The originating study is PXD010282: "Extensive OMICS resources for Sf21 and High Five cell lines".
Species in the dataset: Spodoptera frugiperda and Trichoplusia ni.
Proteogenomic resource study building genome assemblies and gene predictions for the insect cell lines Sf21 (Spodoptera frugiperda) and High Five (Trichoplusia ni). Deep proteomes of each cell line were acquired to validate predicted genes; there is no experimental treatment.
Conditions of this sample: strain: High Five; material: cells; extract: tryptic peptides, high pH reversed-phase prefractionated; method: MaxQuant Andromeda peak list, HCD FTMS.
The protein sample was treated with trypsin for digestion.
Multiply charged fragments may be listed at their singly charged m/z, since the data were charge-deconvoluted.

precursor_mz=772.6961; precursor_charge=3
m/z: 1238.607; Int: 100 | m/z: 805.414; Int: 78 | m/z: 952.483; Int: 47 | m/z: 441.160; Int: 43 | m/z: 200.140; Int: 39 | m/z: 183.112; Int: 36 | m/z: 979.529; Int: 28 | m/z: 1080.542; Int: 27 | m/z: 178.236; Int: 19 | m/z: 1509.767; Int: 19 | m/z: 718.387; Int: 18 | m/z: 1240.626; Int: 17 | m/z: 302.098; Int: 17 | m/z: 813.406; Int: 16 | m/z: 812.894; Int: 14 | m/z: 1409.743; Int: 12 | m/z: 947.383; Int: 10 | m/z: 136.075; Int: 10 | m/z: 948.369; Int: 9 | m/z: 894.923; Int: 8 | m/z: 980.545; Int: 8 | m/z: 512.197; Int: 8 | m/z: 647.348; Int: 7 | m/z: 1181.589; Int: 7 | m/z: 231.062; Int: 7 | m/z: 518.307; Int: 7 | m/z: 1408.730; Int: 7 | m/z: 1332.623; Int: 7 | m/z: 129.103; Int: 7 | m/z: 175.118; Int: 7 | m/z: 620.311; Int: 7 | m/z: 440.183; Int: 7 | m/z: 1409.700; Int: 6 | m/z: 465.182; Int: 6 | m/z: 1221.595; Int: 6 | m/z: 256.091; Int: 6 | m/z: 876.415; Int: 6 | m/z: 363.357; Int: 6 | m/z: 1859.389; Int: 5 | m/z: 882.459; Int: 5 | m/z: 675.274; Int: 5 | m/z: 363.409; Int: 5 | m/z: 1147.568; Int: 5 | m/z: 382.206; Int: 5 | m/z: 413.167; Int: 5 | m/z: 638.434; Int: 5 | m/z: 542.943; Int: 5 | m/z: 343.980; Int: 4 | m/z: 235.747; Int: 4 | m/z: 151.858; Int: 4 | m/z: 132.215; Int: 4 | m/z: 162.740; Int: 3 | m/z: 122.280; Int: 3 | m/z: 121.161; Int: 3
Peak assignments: 175.12 -> y1, 518.31 -> y4, 647.35 -> y5, 718.39 -> y6, 805.41 -> y7, 952.48 -> y8, 1080.54 -> y9, 1181.59 -> y10, 1238.61 -> y11, 1408.73 -> y13, 1509.77 -> y14, 812.89 -> y15^2+, 1221.60 -> y11-NH3, 440.18 -> b4-H2O, 441.16 -> b4-NH3, 512.20 -> b5-NH3, 947.38 -> b9-H2O, 948.37 -> b9-NH3, 200.14 -> a2, 231.06 -> internal-DD, 302.10 -> internal-DDA, 136.08 -> immonium Y, 1409.74 -> y13 isotope
Likeliest peptide: QVDDAYDTGIGTQFSAETNKR, 99%
Molecular formula: C97H150N28O38 | Theoretical neutral mass: 2315.0666 Da | Intensity explained: 66% | Order not fixed by the main ion series: Q1-Y6, G9-I10, T18-K20